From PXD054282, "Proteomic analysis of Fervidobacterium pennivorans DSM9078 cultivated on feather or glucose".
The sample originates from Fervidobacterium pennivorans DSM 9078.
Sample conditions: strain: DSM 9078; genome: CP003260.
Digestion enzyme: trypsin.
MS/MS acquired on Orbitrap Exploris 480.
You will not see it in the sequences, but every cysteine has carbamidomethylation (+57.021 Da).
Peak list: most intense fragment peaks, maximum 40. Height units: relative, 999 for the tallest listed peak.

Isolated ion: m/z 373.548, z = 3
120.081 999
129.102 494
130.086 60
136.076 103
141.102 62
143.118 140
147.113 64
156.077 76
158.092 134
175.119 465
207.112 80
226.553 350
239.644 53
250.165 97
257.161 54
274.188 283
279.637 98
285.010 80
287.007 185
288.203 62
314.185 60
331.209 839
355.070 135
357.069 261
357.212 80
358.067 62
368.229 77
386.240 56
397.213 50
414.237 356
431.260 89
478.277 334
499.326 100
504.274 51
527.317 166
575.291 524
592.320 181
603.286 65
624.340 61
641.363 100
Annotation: 175.119 y1 +R; 274.188 y2 +V; 331.209 y3 +G; 478.277 y4 +F; 239.644 y4^2; 592.320 y5 +N; 357.212 b3 +KVE; 414.237 b4 +G; 527.317 b5 +I; 641.363 b6 +N; 158.092 y1-17; 257.161 y2-17; 314.185 y3-17; 575.291 y5-17; 397.213 b4-17; 624.340 b6-17; 386.240 a4; 499.326 a5; 120.081 Imm-F
Assignment: KVEGINFGVR (99%)
Formula: C50H83N15O14
Theoretical neutral mass: 1117.6244 Da
Intensity explained: 65%
Backbone bonds with an ion: 7 of 9
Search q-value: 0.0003
Protein match: Protein translocase subunit SecA (secA, H9UDU6)
Location: 634-643
Species: Fervidobacterium pennivorans
Observed mass: 1117.622 Da